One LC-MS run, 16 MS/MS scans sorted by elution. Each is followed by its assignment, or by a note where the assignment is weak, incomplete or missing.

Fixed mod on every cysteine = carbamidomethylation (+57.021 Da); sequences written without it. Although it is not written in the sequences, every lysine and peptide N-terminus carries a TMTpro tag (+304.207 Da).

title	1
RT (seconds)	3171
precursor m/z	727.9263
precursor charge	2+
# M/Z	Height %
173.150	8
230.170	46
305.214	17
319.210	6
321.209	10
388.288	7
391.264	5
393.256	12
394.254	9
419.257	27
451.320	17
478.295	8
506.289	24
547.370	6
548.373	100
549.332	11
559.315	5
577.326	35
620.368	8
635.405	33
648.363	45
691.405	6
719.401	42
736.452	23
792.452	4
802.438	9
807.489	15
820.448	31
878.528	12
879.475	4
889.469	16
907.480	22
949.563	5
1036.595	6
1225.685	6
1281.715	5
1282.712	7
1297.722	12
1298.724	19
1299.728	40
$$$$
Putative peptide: NSAAATSPK (firm)
PTMs: only the fixed ones
Monoisotopic mass: 1453.8386 Da
Cleavages seen: 8 of 8
Protein's organism: Homo sapiens
Peak annotations: [(305.214, "whole tag"), (391.264, "a1"), (419.257, "b1"), (451.320, "y1"), (478.295, "a2"), (506.289, "b2"), (548.373, "y2"), (549.332, "a3"), (559.315, "b3-18"), (577.326, "b3"), (620.368, "a4"), (635.405, "y3"), (648.363, "b4"), (691.405, "a5"), (719.401, "b5"), (736.452, "y4"), (792.452, "a6"), (802.438, "b6-18"), (807.489, "y5"), (820.448, "b6"), (878.528, "y6"), (889.469, "b7-18"), (907.480, "b7"), (949.563, "y7"), (1036.595, "y8")]

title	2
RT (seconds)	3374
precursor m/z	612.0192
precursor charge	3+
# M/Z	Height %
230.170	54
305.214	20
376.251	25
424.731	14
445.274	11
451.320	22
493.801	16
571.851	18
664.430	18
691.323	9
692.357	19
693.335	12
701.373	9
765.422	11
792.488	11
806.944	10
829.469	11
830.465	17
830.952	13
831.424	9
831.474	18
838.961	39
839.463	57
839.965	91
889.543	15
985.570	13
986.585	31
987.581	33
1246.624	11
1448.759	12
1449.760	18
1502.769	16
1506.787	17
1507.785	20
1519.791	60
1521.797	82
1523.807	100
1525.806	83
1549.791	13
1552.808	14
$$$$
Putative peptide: ASNDRPPGAGGVK (firm)
PTMs: only the fixed ones
Monoisotopic mass: 1833.0354 Da
Cleavages seen: 7 of 12
Protein's organism: Homo sapiens
Peak annotations: [(305.214, "whole tag"), (376.251, "b1"), (424.731, "b5^2+"), (445.274, "y7^2+"), (451.320, "y1"), (493.801, "y8^2+"), (571.851, "y9^2+"), (664.430, "y4"), (692.357, "b4"), (792.488, "y6"), (831.424, "b5-17"), (889.543, "y7"), (986.585, "y8"), (987.581, "y8 M+1")]

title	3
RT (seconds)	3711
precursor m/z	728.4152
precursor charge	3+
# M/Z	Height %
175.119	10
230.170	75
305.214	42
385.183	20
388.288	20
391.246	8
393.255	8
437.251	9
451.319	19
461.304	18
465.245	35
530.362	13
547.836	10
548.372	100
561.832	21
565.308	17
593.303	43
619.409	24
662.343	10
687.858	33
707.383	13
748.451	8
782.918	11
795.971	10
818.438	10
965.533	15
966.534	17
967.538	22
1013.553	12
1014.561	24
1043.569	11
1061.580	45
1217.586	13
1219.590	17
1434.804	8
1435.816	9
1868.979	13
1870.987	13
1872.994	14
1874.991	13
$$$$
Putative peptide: CQPKPSEEAPK (firm)
PTMs: only the fixed ones
Monoisotopic mass: 2182.2238 Da
Cleavages seen: 7 of 10
Protein's organism: Homo sapiens
Peak annotations: [(305.214, "whole tag"), (437.251, "a1"), (451.319, "y1"), (465.245, "b1"), (530.362, "y2-18"), (548.372, "y2"), (561.832, "b4^2+"), (565.308, "a2"), (593.303, "b2"), (619.409, "y3"), (748.451, "y4"), (782.918, "b8^2+"), (795.971, "y9^2+"), (818.438, "b9^2+"), (1043.569, "y7-18"), (1061.580, "y7")]

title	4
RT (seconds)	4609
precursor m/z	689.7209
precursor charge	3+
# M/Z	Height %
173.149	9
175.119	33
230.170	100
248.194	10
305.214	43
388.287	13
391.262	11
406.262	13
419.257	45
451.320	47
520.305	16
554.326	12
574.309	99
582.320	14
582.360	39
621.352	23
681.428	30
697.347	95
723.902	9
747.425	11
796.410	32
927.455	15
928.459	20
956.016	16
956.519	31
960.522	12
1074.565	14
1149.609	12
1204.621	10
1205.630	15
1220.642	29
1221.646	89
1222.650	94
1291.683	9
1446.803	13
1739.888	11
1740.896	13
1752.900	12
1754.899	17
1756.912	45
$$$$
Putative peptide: TNTPVKEDWNVR (good)
PTMs: only the fixed ones
Monoisotopic mass: 2066.1406 Da
Cleavages seen: 5 of 11
Protein's organism: Homo sapiens
Peak annotations: [(175.119, "y1"), (305.214, "whole tag"), (406.262, "b1"), (520.305, "b2"), (574.309, "y4"), (621.352, "b3"), (723.902, "y9^2+"), (747.425, "b8^2+"), (1446.803, "y9")]

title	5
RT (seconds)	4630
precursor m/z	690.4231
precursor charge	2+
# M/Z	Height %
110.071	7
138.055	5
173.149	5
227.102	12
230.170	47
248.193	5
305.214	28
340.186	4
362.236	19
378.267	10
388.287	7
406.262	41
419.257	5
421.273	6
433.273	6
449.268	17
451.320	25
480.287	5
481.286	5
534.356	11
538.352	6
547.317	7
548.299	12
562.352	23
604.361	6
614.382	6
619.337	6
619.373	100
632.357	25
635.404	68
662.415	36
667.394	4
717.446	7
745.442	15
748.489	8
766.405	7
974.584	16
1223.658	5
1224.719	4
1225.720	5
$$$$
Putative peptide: TPEIPSK (fair); else TPELPSK (speculative)
The I/L forms fit the peaks equally well.
Peak annotations, assuming the first: [(305.214, "whole tag"), (340.186, "internal PEI"), (378.267, "a1"), (406.262, "b1"), (451.320, "y1"), (538.352, "y2"), (604.361, "a3"), (632.357, "b3"), (635.404, "y3"), (717.446, "a4"), (745.442, "b4"), (748.489, "y4"), (974.584, "y6")]

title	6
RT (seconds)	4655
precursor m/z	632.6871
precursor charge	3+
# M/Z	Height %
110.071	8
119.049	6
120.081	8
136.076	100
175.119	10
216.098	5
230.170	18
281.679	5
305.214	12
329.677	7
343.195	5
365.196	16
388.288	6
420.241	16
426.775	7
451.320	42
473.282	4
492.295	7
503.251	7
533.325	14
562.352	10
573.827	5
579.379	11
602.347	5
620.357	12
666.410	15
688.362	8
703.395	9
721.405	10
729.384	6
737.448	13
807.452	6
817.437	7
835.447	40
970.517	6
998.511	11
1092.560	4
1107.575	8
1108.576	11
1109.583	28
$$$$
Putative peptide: HSEAFEALQQK (firm)
PTMs: only the fixed ones
Monoisotopic mass: 1895.0398 Da
Cleavages seen: 5 of 10
Protein's organism: Homo sapiens
Peak annotations: [(110.071, "Imm-H"), (120.081, "Imm-F"), (281.679, "y2-17^2+"), (305.214, "whole tag"), (329.677, "b3^2+"), (365.196, "b4^2+"), (451.320, "y1"), (503.251, "b6^2+"), (562.352, "y2-17"), (579.379, "y2"), (729.384, "b4")]
Probably mixed in: DISTNYYASQK/3 at m/z 633.34, with b2 533.325, b3 620.357, y3 666.410, b4 721.405, y4 737.448, b5 835.447, b6 998.511

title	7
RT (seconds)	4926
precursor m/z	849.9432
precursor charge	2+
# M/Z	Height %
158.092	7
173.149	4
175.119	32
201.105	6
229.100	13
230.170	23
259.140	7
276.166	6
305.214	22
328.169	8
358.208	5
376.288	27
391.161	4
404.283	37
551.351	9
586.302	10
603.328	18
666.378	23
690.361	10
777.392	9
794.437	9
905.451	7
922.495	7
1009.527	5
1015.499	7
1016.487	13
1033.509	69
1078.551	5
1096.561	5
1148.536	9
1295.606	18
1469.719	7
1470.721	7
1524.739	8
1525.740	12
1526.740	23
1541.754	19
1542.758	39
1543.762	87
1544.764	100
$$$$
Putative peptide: VFDQQSSPMVTR (firm)
PTMs: only the fixed ones
Monoisotopic mass: 1697.8731 Da
Cleavages seen: 9 of 11
Protein's organism: Homo sapiens
Peak annotations: [(158.092, "y1-17"), (175.119, "y1"), (201.105, "internal PM-28"), (229.100, "internal PM"), (259.140, "y2-17"), (276.166, "y2"), (305.214, "whole tag"), (328.169, "internal PMV"), (358.208, "y3-17"), (376.288, "a1"), (391.161, "internal FDQ"), (404.283, "b1"), (551.351, "b2"), (586.302, "y5-17"), (603.328, "y5"), (666.378, "b3"), (690.361, "y6"), (777.392, "y7"), (794.437, "b4"), (905.451, "y8"), (922.495, "b5"), (1009.527, "b6"), (1015.499, "y9-18"), (1016.487, "y9-17"), (1033.509, "y9"), (1078.551, "b7-18"), (1096.561, "b7"), (1148.536, "y10"), (1295.606, "y11")]

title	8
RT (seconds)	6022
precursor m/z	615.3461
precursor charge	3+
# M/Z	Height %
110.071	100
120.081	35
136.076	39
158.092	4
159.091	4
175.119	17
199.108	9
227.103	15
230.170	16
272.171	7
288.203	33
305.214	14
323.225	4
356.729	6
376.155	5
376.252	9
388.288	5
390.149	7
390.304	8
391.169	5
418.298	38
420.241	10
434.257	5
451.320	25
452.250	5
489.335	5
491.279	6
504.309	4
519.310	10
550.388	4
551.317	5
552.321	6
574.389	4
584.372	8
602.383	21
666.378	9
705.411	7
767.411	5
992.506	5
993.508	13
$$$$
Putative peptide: IPSHLPEYVTDLR (good)
PTMs: only the fixed ones
Monoisotopic mass: 1843.0164 Da
Cleavages seen: 5 of 12
Protein's organism: Homo sapiens
Peak annotations: [(110.071, "Imm-H"), (136.076, "Imm-Y"), (158.092, "y1-17"), (175.119, "y1"), (199.108, "internal PE-28"), (227.103, "internal PE"), (288.203, "y2"), (305.214, "whole tag"), (390.304, "a1"), (418.298, "b1"), (574.389, "a3"), (584.372, "b3-18"), (602.383, "b3"), (992.506, "y8")]

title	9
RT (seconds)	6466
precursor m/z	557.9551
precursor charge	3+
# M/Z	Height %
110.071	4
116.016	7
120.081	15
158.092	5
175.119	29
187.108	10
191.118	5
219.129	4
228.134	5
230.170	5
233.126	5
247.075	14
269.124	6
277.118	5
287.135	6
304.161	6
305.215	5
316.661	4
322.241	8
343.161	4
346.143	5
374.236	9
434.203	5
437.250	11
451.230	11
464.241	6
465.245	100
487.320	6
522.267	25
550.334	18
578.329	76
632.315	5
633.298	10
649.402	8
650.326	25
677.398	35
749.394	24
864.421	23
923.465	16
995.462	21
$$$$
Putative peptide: CLVMDVQAFER (firm)
PTMs: only the fixed ones
Monoisotopic mass: 1670.8445 Da
Cleavages seen: 10 of 10
Protein's organism: Homo sapiens
Peak annotations: [(120.081, "Imm-F"), (158.092, "y1-17"), (175.119, "y1"), (228.134, "internal VQ"), (247.075, "internal MD"), (277.118, "internal FE"), (287.135, "y2-17"), (304.161, "y2"), (305.215, "whole tag"), (316.661, "y5-18^2+"), (343.161, "internal DVQ"), (346.143, "internal VMD"), (434.203, "y3-17"), (437.250, "a1"), (451.230, "y3"), (465.245, "b1"), (522.267, "y4"), (550.334, "a2"), (578.329, "b2"), (632.315, "y5-18"), (633.298, "y5-17"), (649.402, "a3"), (650.326, "y5"), (677.398, "b3"), (749.394, "y6"), (864.421, "y7"), (923.465, "b5"), (995.462, "y8")]

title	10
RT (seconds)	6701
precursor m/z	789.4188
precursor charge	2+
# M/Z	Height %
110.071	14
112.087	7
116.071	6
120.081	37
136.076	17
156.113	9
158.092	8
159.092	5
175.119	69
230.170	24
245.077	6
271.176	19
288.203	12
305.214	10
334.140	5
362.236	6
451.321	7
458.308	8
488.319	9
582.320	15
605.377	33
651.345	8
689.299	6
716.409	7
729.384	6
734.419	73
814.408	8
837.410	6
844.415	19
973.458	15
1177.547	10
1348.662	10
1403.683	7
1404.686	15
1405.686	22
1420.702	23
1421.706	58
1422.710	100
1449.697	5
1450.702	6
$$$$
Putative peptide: GGYFDEFGIIR (firm)
PTMs: only the fixed ones
Monoisotopic mass: 1576.8210 Da
Cleavages seen: 9 of 10
Protein's organism: Homo sapiens
Peak annotations: [(112.087, "Imm-R-17"), (120.081, "Imm-F"), (136.076, "Imm-Y"), (158.092, "y1-17"), (175.119, "y1"), (245.077, "internal DE"), (271.176, "y2-17"), (288.203, "y2"), (305.214, "whole tag"), (334.140, "internal EFG"), (362.236, "b1"), (458.308, "y4"), (582.320, "b3"), (605.377, "y5"), (716.409, "y6-18"), (729.384, "b4"), (734.419, "y6"), (844.415, "b5"), (973.458, "b6"), (1177.547, "b8")]

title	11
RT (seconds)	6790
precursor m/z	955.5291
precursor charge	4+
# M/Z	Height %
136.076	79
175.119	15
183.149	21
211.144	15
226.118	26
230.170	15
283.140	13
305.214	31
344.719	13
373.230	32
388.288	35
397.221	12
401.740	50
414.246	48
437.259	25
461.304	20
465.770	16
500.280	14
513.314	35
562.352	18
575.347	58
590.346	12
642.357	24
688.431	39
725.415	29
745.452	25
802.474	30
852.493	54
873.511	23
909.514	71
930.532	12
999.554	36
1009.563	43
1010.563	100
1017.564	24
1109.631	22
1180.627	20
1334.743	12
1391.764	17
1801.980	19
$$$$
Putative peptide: GVNIGGAGSYIYEKPLAEGPQVTGPIEVPAAR (firm)
PTMs: only the fixed ones
Monoisotopic mass: 3818.0864 Da
Cleavages seen: 20 of 31
Protein's organism: Homo sapiens
Peak annotations: [(136.076, "Imm-Y"), (175.119, "y1"), (183.149, "internal PL-28"), (211.144, "internal PL"), (226.118, "internal PQ"), (283.140, "internal GPQ"), (305.214, "whole tag"), (397.221, "y4-17"), (414.246, "y4"), (461.304, "b2"), (513.314, "y5"), (562.352, "internal EK"), (575.347, "b3"), (642.357, "y6"), (688.431, "b4"), (725.415, "internal YEK"), (745.452, "b5"), (802.474, "b6"), (852.493, "y8"), (873.511, "b7"), (909.514, "y9"), (930.532, "b8"), (999.554, "b9-18"), (1009.563, "b14^2+"), (1010.563, "y10"), (1017.564, "b9"), (1109.631, "y11"), (1180.627, "b10"), (1334.743, "y13"), (1391.764, "y14"), (1801.980, "y18")]

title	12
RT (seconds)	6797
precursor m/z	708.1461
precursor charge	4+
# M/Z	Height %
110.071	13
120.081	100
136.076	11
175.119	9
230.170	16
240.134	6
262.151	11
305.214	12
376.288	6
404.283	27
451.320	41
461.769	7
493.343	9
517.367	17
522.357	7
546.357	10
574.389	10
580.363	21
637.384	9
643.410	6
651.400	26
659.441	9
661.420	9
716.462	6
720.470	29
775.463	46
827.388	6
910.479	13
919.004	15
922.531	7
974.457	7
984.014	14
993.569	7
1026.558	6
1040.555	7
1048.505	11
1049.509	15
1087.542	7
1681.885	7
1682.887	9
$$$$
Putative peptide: VIGSNFAPTVERDEFLVAEK (firm)
PTMs: only the fixed ones
Monoisotopic mass: 2828.5569 Da
Cleavages seen: 13 of 19
Protein's organism: Homo sapiens
Peak annotations: [(120.081, "Imm-F"), (305.214, "whole tag"), (376.288, "a1"), (404.283, "b1"), (451.320, "y1"), (517.367, "b2"), (574.389, "b3"), (580.363, "y2"), (643.410, "b4-18"), (651.400, "y3"), (661.420, "b4"), (775.463, "b5"), (910.479, "b14^2+"), (919.004, "y13^2+"), (922.531, "b6"), (984.014, "b15^2+"), (993.569, "b7"), (1040.555, "b16^2+")]

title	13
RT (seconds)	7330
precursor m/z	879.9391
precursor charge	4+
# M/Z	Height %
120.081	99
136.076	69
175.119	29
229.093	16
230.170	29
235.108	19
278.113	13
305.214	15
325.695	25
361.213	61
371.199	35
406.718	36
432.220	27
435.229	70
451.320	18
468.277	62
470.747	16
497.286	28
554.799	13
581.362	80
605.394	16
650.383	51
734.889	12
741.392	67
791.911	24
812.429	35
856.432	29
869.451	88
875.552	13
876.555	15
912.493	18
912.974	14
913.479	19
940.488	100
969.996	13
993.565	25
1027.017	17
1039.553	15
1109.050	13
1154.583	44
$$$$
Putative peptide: YLCAGAVDFYNNLENFNVDKEAGER (firm)
PTMs: only the fixed ones
Monoisotopic mass: 3515.7277 Da
Cleavages seen: 18 of 24
Protein's organism: Homo sapiens
Peak annotations: [(120.081, "Imm-F"), (136.076, "Imm-Y"), (175.119, "y1"), (229.093, "internal NN"), (278.113, "internal YN"), (305.214, "whole tag"), (432.220, "y4"), (468.277, "b1"), (497.286, "y6^2+"), (554.799, "y7^2+"), (581.362, "b2"), (734.889, "y10^2+"), (741.392, "b3"), (791.911, "y11^2+"), (812.429, "b4"), (856.432, "y12^2+"), (869.451, "b5"), (912.493, "a6"), (912.974, "y13^2+"), (913.479, "y13^2+ M+1"), (940.488, "b6"), (969.996, "y14^2+"), (993.565, "y6"), (1027.017, "y15^2+"), (1039.553, "b7"), (1154.583, "b8")]

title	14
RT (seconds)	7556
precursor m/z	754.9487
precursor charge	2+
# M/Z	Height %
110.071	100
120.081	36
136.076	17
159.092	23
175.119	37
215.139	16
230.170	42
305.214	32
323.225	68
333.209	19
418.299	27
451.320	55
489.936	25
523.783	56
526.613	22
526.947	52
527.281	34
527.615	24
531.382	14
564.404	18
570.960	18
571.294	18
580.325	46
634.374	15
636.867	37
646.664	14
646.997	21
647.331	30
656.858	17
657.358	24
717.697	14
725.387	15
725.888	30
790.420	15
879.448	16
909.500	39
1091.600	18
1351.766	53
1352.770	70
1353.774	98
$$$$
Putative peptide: LLVSGFWGVAR (good)
PTMs: only the fixed ones
Monoisotopic mass: 1507.8836 Da
Cleavages seen: 4 of 10
Protein's organism: Homo sapiens
Peak annotations: [(120.081, "Imm-F"), (159.092, "Imm-W"), (175.119, "y1"), (305.214, "whole tag"), (418.299, "b1"), (531.382, "b2"), (571.294, "y5-17"), (879.448, "y8"), (1091.600, "y10")]

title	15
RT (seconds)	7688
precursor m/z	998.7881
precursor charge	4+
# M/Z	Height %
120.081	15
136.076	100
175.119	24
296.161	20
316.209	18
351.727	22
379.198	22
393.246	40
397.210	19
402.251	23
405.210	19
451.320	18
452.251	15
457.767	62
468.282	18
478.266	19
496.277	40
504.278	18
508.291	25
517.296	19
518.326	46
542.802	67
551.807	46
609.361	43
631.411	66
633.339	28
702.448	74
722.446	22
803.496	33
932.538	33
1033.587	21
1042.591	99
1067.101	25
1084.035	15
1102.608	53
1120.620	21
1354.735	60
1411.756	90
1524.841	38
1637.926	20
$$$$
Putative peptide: NVIATETSYVTGSTMPPTTVILGPSQPQSLIVTER (good)
PTMs: only the fixed ones
Monoisotopic mass: 3991.1148 Da
Cleavages seen: 16 of 34
Protein's organism: Homo sapiens
Peak annotations: [(136.076, "Imm-Y"), (175.119, "y1"), (296.161, "internal PPT"), (397.210, "internal PPTT"), (405.210, "y3"), (496.277, "internal PPTTV"), (504.278, "y4"), (518.326, "b2"), (609.361, "internal PPTTVI"), (631.411, "b3"), (702.448, "b4"), (803.496, "b5"), (932.538, "b6"), (1033.587, "b7"), (1042.591, "y9"), (1067.101, "y20^2+"), (1102.608, "b8-18"), (1120.620, "b8"), (1354.735, "y12"), (1411.756, "y13"), (1524.841, "y14"), (1637.926, "y15")]

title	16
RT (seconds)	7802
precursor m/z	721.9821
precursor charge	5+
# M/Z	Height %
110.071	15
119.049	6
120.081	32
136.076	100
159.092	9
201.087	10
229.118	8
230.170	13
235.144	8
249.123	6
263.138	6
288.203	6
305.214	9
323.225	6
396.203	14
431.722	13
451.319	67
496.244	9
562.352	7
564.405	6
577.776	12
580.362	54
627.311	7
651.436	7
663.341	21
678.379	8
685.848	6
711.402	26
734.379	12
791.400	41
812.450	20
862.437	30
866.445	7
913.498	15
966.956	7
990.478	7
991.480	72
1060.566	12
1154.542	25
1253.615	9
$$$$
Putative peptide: QELEQHSVDTASTSDAVTFITYVQSLK (tentative)
Peak annotations: [(110.071, "Imm-H"), (120.081, "Imm-F"), (136.076, "Imm-Y"), (305.214, "whole tag"), (451.319, "y1"), (564.405, "y2"), (651.436, "y3"), (685.848, "b9^2+"), (966.956, "b15^2+")]

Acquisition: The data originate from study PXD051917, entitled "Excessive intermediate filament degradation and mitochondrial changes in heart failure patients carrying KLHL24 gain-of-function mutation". Source organism: Homo sapiens. Proteins were subjected to digestion with trypsin. Instrument: Orbitrap Exploris 480, HCD.